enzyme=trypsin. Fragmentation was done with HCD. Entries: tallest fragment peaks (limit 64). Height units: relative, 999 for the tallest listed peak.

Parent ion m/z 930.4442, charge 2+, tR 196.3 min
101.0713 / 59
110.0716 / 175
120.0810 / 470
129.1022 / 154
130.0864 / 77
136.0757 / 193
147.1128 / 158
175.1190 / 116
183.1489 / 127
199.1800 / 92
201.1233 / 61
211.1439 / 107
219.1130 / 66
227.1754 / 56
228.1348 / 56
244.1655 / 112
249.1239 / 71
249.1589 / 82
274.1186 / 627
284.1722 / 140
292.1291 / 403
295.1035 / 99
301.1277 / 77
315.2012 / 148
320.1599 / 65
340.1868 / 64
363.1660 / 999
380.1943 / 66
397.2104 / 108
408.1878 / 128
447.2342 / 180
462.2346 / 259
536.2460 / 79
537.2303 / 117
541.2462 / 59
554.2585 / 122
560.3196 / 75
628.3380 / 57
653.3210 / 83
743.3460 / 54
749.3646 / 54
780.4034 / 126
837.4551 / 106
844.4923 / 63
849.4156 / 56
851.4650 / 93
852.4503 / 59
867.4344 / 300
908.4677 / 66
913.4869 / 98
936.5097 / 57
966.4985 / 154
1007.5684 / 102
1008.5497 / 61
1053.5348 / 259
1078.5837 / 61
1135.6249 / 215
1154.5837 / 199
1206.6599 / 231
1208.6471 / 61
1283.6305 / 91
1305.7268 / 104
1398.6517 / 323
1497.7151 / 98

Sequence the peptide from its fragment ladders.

The precursor appears at m/z 930.4442 with charge 2+; its neutral mass is 1858.874 Da.

The y ladder begins at 19.018 (water plus a proton) and is read from the C-terminus:
y1 147.1128: +128.0950 = K
y2 284.1722: +137.0594 = H
y3 447.2342: +163.0620 = Y
y4 560.3196: +113.0854 = L/I
y6 780.4034: +220.0838 = a gap, perhaps G + Y
y7 867.4344: +87.0310 = S
y8 966.4985: +99.0641 = V
y9 1053.5348: +87.0363 = S
y10 1154.5837: +101.0489 = T
y11 1283.6305: +129.0468 = E
y12 1398.6517: +115.0212 = D
y13 1497.7151: +99.0634 = V
MH+ minus the last y ion: 362.17 = a gap, left open

b ladder as read from the N-terminus, with a proton (1.007) as the base:
b2 292.1291: +291.1218 = a gap, perhaps Q + Y
b3 363.1660: +71.0369 = A
b4 462.2346: +99.0686 = V

Putting the steps together: <291.1218>AVDETSVS<220.0838>LYHK. This is not a full sequence. Mass does not tell L from I, so L stands for either.

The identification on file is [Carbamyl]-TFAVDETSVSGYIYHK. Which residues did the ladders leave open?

291.1218 Da is [Carbamyl]-TF, whose residues add up to 291.122.
220.0838 Da is GY, whose residues add up to 220.085.
Whole peptide: calculated 1858.874 Da, measured 1858.874.

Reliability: near certain, 99%
Assignments: y1 = 147.11 | y2 = 284.17 | y3 = 447.23 | y4 = 560.32 | y6 = 780.40 | y7 = 867.43 | y8 = 966.50 | y9 = 1053.53 | y10 = 1154.58 | y11 = 1283.63 | y12 = 1398.65 | y13 = 1497.72 | y13^2 = 749.36 | b2 = 292.13 | b3 = 363.17 | b4 = 462.23 | y1-H2O = 129.10 | y1-NH3 = 130.09 | b2-H2O = 274.12 | int. FA = 219.11 | int. YH = 301.13 | Imm-H = 110.07 | Imm-F = 120.08 | Imm-Y = 136.08